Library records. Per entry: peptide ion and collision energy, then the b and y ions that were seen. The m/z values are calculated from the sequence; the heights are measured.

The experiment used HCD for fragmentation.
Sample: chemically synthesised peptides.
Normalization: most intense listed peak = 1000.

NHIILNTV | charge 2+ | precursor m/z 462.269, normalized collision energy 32
110.0706 / 80 (immonium H)
118.0863 / 250 (y1)
219.1339 / 260 (y2)
252.1091 / 780 (b2)
365.1932 / 1000 (b3)
403.7296 / 20 (b7²⁺)
478.2773 / 900 (b4)
591.3613 / 330 (b5)
705.4042 / 170 (b6)
806.4519 / 30 (b7)

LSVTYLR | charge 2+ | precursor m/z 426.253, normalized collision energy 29
175.1190 / 150 (y1)
201.1234 / 280 (b2)
276.6606 / 80 (y4²⁺)
288.2030 / 50 (y2)
300.1918 / 40 (b3)
326.1949 / 90 (y5²⁺)
369.7109 / 150 (y6²⁺)
451.2664 / 220 (y3)
552.3140 / 830 (y4)
651.3824 / 800 (y5)
738.4145 / 1000 (y6)

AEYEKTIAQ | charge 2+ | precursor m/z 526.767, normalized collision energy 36
147.0764 / 1000 (y1)
201.0870 / 917 (b2)
218.1135 / 458 (y2)
331.1976 / 28 (y3)
364.1503 / 125 (b3)
432.2453 / 28 (y4)
493.1929 / 83 (b4)
560.3402 / 264 (y5)
621.2878 / 69 (b5)
689.3828 / 208 (y6)
722.3356 / 208 (b6)
835.4196 / 97 (b7)
852.4462 / 194 (y7)
906.4567 / 28 (b8)

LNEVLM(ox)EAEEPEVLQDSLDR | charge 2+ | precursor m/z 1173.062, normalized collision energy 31
175.1190 / 180 (y1)
228.1343 / 220 (b2)
290.1459 / 50 (y2)
357.1768 / 440 (b3)
403.2299 / 40 (y3)
456.2453 / 230 (b4)
490.2620 / 300 (y4)
569.3293 / 60 (b5)
605.2889 / 130 (y5)
716.3647 / 80 (b6)
733.3475 / 150 (y6)
845.4073 / 60 (b7)
846.4316 / 280 (y7)
916.4445 / 40 (b8)
945.5000 / 120 (y8)
1045.4871 / 40 (b9)
1074.5426 / 40 (y9)
1171.5953 / 1000 (y10)
1174.5297 / 20 (b10)
1300.6379 / 280 (y11)
1429.6805 / 260 (y12)
1500.7177 / 270 (y13)
1612.7775 / 50 (b14)
1629.7603 / 170 (y14)
1776.7957 / 80 (y15)
1889.8798 / 40 (y16)

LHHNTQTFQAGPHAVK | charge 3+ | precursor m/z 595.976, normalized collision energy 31
147.1128 / 366 (y1)
246.1812 / 73 (y2)
251.1503 / 634 (b2)
302.1535 / 49 (b5²⁺)
317.2183 / 49 (y3)
340.1979 / 49 (y7²⁺)
366.1828 / 268 (b6²⁺)
388.2092 / 146 (b3)
416.7067 / 537 (b7²⁺)
454.2773 / 49 (y4)
477.7614 / 49 (y9²⁺)
490.2408 / 293 (b8²⁺)
502.2521 / 49 (b4)
551.3300 / 244 (y5)
554.2701 / 171 (b9²⁺)
589.7887 / 73 (b10²⁺)
603.2997 / 171 (b5)
608.3515 / 561 (y6)
679.3886 / 1000 (y7)
731.3583 / 195 (b6)
735.3553 / 49 (b13²⁺)
768.3893 / 366 (y14²⁺)
807.4471 / 512 (y8)
820.4080 / 49 (b15²⁺)
832.4060 / 146 (b7)
954.5156 / 244 (y9)
979.4744 / 73 (b8)
1055.5632 / 171 (y10)

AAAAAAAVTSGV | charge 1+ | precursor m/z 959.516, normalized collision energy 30
143.0815 / 20 (b2)
175.1077 / 20 (y2)
214.1186 / 130 (b3)
262.1397 / 30 (y3)
285.1557 / 330 (b4)
356.1928 / 600 (b5)
363.1874 / 60 (y4)
427.2299 / 1000 (b6)
462.2558 / 20 (y5)
498.2671 / 800 (b7)
533.2930 / 20 (y6)
597.3355 / 250 (b8)
698.3832 / 60 (b9)

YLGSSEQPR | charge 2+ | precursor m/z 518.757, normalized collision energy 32
272.1717 / 40 (y2)
277.1547 / 100 (b2)
334.1761 / 20 (b3)
400.2303 / 40 (y3)
529.2729 / 30 (y4)
616.3049 / 70 (y5)
703.3369 / 80 (y6)
760.3584 / 1000 (y7)
873.4424 / 110 (y8)

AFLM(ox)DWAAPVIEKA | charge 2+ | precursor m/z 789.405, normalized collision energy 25
218.1499 / 210 (y2)
219.1128 / 350 (b2)
332.1969 / 230 (b3)
347.1925 / 340 (y3)
460.2766 / 220 (y4)
479.2323 / 210 (b4)
594.2592 / 250 (b5)
623.8105 / 270 (y11²⁺)
656.3978 / 1000 (y6)
680.3525 / 530 (y12²⁺)
727.4349 / 600 (y7)
753.8867 / 180 (y13²⁺)
780.3385 / 140 (b6)
798.4720 / 570 (y8)
851.3756 / 250 (b7)
922.4128 / 290 (b8)
984.5513 / 330 (y9)
1099.5782 / 470 (y10)
1246.6136 / 380 (y11)
1359.6978 / 140 (y12)

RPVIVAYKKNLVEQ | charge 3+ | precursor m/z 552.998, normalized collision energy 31
147.0764 / 640 (y1)
276.1190 / 190 (y2)
283.1947 / 80 (b5²⁺)
318.7132 / 50 (b6²⁺)
353.2296 / 140 (b3)
466.3136 / 450 (b4)
565.3820 / 320 (b5)
585.3613 / 100 (b10²⁺)
636.4191 / 320 (b6)
641.9033 / 370 (b11²⁺)
691.4376 / 1000 (b12²⁺)
730.4094 / 80 (y6)
755.9589 / 890 (b13²⁺)
799.4825 / 300 (b7)
858.5043 / 80 (y7)
927.5775 / 90 (b8)
1021.5677 / 70 (y8)